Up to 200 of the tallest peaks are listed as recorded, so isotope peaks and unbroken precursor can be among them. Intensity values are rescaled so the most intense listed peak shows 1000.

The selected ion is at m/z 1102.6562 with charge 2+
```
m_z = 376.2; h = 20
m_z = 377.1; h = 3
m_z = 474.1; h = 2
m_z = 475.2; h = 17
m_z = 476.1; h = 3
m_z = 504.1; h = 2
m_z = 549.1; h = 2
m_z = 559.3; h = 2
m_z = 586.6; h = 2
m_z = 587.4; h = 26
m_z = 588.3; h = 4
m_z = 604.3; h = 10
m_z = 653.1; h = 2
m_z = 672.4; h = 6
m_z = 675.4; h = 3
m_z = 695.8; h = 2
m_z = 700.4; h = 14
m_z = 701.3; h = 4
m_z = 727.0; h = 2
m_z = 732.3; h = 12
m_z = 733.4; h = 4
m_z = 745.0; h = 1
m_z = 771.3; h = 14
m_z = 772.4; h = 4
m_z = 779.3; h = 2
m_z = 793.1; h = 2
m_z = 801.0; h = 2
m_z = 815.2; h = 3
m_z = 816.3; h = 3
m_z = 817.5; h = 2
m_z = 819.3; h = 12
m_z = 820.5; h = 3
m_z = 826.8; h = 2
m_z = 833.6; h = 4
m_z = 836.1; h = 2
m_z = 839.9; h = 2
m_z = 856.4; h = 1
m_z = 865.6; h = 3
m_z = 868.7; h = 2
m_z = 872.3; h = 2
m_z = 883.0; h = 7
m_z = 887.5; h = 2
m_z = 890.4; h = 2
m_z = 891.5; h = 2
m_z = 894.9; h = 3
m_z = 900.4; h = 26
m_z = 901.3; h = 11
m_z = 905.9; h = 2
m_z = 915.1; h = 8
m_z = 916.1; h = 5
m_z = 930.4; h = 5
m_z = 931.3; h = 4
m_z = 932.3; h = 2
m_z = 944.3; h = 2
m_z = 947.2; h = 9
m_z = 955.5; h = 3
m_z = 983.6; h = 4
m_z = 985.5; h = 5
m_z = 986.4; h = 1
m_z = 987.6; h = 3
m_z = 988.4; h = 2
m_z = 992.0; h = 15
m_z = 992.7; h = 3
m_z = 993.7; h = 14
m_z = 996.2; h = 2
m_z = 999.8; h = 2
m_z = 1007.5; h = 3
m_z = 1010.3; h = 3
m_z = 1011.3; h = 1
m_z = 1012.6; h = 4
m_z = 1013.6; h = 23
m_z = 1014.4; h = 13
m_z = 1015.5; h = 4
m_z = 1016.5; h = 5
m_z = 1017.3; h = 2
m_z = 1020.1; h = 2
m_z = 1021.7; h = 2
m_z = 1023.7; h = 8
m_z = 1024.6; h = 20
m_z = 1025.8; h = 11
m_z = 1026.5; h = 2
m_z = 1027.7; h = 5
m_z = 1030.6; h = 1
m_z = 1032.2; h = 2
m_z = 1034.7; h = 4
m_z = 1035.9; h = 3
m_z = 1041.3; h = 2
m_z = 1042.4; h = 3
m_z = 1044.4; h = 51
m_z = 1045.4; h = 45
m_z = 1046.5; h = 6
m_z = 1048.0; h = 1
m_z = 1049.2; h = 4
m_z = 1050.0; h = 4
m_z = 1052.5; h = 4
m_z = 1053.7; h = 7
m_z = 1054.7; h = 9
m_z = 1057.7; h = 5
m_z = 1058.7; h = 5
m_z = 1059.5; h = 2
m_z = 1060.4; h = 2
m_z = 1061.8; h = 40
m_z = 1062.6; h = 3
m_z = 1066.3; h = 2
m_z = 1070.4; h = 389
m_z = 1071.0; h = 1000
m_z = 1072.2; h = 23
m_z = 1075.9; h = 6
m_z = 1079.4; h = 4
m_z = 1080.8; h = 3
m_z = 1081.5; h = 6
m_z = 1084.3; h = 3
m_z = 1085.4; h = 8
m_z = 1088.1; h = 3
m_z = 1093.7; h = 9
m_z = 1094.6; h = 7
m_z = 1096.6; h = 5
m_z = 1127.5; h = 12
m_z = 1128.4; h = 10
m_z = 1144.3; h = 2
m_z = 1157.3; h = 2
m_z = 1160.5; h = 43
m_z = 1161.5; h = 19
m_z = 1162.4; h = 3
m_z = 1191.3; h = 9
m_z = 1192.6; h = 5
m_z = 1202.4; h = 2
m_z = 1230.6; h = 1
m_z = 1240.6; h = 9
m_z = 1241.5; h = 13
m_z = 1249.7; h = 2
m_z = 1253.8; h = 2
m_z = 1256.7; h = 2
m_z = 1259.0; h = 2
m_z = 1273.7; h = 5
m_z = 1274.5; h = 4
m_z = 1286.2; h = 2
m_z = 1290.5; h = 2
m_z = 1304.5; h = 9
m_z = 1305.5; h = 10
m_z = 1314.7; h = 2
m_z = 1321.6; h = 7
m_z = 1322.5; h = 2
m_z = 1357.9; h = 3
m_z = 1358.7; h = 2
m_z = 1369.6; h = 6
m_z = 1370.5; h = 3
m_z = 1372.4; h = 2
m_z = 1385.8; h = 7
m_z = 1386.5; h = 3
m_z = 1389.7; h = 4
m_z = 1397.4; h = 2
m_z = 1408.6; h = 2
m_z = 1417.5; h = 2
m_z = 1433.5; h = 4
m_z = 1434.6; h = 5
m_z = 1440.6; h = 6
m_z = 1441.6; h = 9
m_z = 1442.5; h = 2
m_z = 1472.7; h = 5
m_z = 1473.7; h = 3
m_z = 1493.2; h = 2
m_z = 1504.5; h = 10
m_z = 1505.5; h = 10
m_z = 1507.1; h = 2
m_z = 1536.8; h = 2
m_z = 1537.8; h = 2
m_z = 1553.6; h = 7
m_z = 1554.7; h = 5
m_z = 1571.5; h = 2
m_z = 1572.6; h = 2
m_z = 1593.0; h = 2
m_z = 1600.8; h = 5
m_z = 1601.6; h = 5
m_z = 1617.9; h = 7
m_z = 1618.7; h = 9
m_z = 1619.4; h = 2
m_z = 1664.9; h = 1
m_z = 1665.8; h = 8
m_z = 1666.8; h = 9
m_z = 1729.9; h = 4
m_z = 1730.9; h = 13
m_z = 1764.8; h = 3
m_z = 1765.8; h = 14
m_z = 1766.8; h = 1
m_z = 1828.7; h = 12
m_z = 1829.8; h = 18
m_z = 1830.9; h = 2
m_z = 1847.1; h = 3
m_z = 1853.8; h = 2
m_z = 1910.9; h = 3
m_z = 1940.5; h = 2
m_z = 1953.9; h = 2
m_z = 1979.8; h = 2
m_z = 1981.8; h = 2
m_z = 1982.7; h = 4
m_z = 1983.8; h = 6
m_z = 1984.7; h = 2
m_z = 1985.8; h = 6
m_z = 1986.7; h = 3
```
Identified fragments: 1044.4 is y9, 1160.5 is b6, 900.4 is b4, 1013.6 is b5, 376.2 is y1, 1161.5 is b6 isotope, 1014.4 is b5 isotope, 901.3 is b4 isotope, 377.1 is y1 isotope
Shortlist:
#1 [+229.1629]-K[+229.1629]IAELM[+15.9949]PGASGAEVK[+229.1629] | probable
PTMs: a TMT 6/10/11-plex tag on the N-terminus, a TMT 6/10/11-plex tag on K1, oxidation on M6 and a TMT 6/10/11-plex tag on K15; Molecular formula: C89[13C]12H173N20[15N]3O28S; Theoretical neutral mass: 2203.2855 Da; Precursor mass error: +5.6 ppm; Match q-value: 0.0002; Observed mass: 2203.298 Da

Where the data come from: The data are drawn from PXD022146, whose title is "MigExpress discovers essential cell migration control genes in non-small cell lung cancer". The sample derives from Homo sapiens. Sample conditions: material: cultured cells (cell lysate); medium: RPMI with 10% FBS. Peptides were generated by digestion with trypsin. Fragmentation by CID; spectra measured on Orbitrap Fusion Lumos. Expect fragment mass errors of up to 0.5 m/z.